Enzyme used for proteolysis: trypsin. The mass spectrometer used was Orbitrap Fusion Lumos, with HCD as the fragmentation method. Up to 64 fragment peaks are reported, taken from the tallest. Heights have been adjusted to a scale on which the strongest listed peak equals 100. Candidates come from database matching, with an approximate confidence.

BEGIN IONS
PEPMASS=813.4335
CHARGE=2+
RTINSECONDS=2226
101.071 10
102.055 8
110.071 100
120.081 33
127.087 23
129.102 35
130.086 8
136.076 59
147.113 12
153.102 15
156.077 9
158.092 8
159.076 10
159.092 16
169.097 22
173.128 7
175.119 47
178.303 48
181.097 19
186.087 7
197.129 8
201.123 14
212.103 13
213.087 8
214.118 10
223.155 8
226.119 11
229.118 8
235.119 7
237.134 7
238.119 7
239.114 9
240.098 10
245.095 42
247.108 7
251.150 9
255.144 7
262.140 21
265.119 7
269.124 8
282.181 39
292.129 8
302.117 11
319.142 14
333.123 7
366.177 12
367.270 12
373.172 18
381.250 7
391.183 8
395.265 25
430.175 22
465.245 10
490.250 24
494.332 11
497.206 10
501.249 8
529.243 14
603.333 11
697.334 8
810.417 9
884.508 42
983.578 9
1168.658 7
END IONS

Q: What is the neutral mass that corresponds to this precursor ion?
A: 1624.852 Da, which is the difference m/z − 1.00728 multiplied by 2.

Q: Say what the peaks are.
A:
ion	m/z
y1	147.113
y2	262.140
y3	391.183
y4	490.250
y5	603.333
y8	884.508
y9	983.578
y11	1168.658
b2	214.118
y1-H2O	129.102
y1-NH3	130.086
y3-H2O	373.172
imm Q	101.071
imm E	102.055

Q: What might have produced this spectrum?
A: VNPM[Oxidation]GQVPALIVEDK
Confidence: 0.99

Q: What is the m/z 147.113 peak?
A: The identity of the m/z 147.113 peak is y1: the last residue (K), charge 1+.

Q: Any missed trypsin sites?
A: There are none.